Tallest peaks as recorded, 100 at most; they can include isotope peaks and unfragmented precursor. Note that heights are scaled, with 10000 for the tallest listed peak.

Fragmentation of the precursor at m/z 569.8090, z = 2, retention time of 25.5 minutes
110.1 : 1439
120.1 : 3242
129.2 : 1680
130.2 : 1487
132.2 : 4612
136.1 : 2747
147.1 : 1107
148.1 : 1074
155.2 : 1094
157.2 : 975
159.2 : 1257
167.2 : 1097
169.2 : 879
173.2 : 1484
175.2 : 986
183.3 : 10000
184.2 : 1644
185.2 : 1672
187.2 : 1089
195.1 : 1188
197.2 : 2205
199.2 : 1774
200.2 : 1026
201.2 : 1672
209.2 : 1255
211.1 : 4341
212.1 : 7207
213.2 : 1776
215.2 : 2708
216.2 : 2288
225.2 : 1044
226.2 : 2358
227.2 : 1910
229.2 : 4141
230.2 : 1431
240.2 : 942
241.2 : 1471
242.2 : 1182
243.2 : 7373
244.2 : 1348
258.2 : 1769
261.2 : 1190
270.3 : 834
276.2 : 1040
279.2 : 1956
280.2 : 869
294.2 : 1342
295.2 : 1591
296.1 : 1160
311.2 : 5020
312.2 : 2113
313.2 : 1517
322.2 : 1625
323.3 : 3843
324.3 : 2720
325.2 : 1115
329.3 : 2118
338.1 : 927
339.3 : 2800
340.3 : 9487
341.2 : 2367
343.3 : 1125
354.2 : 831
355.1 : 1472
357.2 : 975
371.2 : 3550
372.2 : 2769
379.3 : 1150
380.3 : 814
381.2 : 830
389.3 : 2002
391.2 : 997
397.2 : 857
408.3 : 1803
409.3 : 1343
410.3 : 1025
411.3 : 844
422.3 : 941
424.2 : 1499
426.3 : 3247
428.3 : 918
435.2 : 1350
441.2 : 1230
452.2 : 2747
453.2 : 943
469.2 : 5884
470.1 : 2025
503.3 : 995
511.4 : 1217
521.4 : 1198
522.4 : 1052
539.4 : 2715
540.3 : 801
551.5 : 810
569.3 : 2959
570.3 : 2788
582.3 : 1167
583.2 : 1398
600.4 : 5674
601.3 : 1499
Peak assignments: 132.2 -> y(1) +L, 261.2 -> y(2) +E, 389.3 -> y(3) +Q, 503.3 -> y(4) +N, 600.4 -> y(5) +P, 201.2 -> b(2) +IS, 329.3 -> b(3) +Q, 426.3 -> b(4) +P, 539.4 -> b(5) +I, 183.3 -> b(2)-H2O, 311.2 -> b(3)-H2O, 408.3 -> b(4)-H2O, 173.2 -> a(2), 540.3 -> b(5)+i, 601.3 -> y(5)+i
Putative peptide: ISQPIPNQEL - very strong, 99%
Modifications: none
Precursor error: +0.4 ppm
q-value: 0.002
Protein match: Hexamerin 110 (Hex110, A0A7M6UMR7)
Species: Apis mellifera

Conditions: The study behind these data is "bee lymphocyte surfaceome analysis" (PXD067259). Sampled organism(s): Apis mellifera. Sample details: material: hemocytes; extract: cell-surface tryptic shaving peptides. Proteins were cut into peptides with trypsin. Acquired on Orbitrap Exploris 240 with HCD. Fragments were measured at unit resolution, so match them within 0.5 m/z.